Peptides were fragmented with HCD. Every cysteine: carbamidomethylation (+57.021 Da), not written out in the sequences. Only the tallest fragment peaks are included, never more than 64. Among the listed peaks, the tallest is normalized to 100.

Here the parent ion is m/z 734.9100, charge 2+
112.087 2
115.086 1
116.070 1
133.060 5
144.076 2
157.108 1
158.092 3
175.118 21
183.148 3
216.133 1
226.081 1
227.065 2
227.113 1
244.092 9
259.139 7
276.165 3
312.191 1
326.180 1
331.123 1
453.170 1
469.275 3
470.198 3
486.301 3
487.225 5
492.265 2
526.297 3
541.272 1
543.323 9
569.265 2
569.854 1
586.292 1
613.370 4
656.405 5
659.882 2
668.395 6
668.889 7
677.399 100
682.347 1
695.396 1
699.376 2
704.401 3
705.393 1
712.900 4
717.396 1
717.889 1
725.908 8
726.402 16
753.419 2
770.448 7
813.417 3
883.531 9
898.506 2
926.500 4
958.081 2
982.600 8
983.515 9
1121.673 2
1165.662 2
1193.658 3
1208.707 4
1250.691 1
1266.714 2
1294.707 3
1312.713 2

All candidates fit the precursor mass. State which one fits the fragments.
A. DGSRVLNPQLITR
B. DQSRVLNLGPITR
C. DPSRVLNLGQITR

B = DQSRVLNLGPITR. For the b and y ions, the match counts are 5 for A, 22 for B and 5 for C.

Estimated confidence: probable
Fragment ions:
- imm R-NH3, 112.087
- y1-H2O, 157.108
- y1-NH3, 158.092
- y1, 175.118
- b2-H2O, 226.081
- b2-NH3, 227.065
- b2, 244.092
- y2-NH3, 259.139
- y2, 276.165
- int PIT, 312.191
- b3, 331.123
- y4-NH3, 469.275
- b4-NH3, 470.198
- y4, 486.301
- b4, 487.225
- b9²⁺, 492.265
- y5-NH3, 526.297
- y5, 543.323
- b5-NH3, 569.265
- y10²⁺, 569.854
- b5, 586.292
- y11²⁺, 613.370
- y6, 656.405
- y12-H2O²⁺, 668.395
- y12-NH3²⁺, 668.889
- y12²⁺, 677.399
- b6-NH3, 682.347
- b6, 699.376
- prec-H2O²⁺, 725.908
- prec-NH3²⁺, 726.402
- y7-NH3, 753.419
- y7, 770.448
- b7, 813.417
- y8, 883.531
- a8, 898.506
- b8, 926.500
- y9, 982.600
- b9, 983.515
- y10-NH3, 1121.673
- a11, 1165.662
- b11, 1193.658
- y11-NH3, 1208.707
- a12, 1266.714
- b12, 1294.707